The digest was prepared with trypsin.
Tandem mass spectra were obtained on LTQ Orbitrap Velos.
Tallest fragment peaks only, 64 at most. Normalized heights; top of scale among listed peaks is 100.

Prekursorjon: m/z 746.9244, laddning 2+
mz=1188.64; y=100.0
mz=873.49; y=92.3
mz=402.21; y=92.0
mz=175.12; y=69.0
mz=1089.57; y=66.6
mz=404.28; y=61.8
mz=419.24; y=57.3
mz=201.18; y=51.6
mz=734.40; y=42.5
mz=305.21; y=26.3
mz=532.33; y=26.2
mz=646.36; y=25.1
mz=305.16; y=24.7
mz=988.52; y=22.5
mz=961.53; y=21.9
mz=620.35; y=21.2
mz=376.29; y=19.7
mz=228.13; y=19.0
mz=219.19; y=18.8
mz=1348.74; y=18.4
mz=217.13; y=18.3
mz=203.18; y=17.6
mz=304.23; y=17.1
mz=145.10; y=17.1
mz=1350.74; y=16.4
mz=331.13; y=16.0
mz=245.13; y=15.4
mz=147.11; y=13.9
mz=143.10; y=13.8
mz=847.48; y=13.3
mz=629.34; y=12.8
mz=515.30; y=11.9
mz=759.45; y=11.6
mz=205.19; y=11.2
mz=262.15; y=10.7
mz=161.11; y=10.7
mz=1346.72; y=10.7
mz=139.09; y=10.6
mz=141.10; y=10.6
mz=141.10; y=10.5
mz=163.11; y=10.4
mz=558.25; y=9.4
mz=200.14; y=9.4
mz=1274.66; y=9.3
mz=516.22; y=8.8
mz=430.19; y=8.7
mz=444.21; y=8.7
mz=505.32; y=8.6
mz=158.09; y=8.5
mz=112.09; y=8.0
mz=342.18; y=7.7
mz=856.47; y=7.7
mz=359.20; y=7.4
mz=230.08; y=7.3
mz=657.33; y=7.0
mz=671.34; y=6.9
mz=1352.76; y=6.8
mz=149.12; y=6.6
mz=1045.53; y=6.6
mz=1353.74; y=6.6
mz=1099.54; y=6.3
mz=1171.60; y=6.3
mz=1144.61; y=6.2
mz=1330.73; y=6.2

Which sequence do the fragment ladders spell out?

Precursor record: m/z 746.9244 | charge 2+ | neutral mass 1491.834 Da.

Take water plus a proton (19.018) as the start and read the y series from the C-terminus:
y1 175.12: +156.10 = R
y3 419.24: +244.12 = perhaps F + P, or L/I + M (order unknown)
y4 532.33: +113.09 = L/I
y5 646.36: +114.03 = N
y6 759.45: +113.09 = L/I
y7 873.49: +114.04 = N
y8 988.52: +115.03 = D
y9 1089.57: +101.05 = T
Beyond the last y ion, up to the whole peptide (MH+): 403.27 = V with the terminal +304.21

From a start of one proton (1.007), the b ions read from the N-terminal end:
b1 404.28: +403.27 = V with the terminal +304.21
b2 505.32: +101.04 = T
b3 620.35: +115.03 = D
b4 734.40: +114.05 = N
b5 847.48: +113.08 = L/I
b6 961.53: +114.05 = N

Reading, N- to C-terminus: [iTRAQ8plex]-VTDNLNL<gap 244.12>R (unresolved stretches are given as masses). Leu and Ile weigh the same, so both are written L.

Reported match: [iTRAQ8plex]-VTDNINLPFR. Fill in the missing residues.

PF accounts for the 244.12 gap (calc. 244.121).
Calculated mass 1491.835 Da; observed 1491.834 Da.

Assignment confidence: 99%
Assigned peaks:
| m/z | ion |
|---|---|
| 873.49 | y_7 |
| 402.21 | y_3-NH3 |
| 175.12 | y_1 |
| 1089.57 | y_9 |
| 404.28 | b_1 |
| 419.24 | y_3 |
| 734.40 | b_4 |
| 532.33 | y_4 |
| 646.36 | y_5 |
| 305.16 | y_2-NH3 |
| 988.52 | y_8 |
| 961.53 | b_6 |
| 620.35 | b_3 |
| 376.29 | a_1 |
| 228.13 | NI internal |
| 217.13 | PF-CO internal |
| 331.13 | TDN internal |
| 245.13 | PF internal |
| 847.48 | b_5 |
| 629.34 | y_5-NH3 |
| 515.30 | y_4-NH3 |
| 759.45 | y_6 |
| 200.14 | NI-CO internal |
| 444.21 | TDNI internal |
| 505.32 | b_2 |
| 158.09 | y_1-NH3 |
| 112.09 | imm(R-NH3) |
| 342.18 | NIN internal |
| 856.47 | y_7-NH3 |
| 230.08 | DN internal |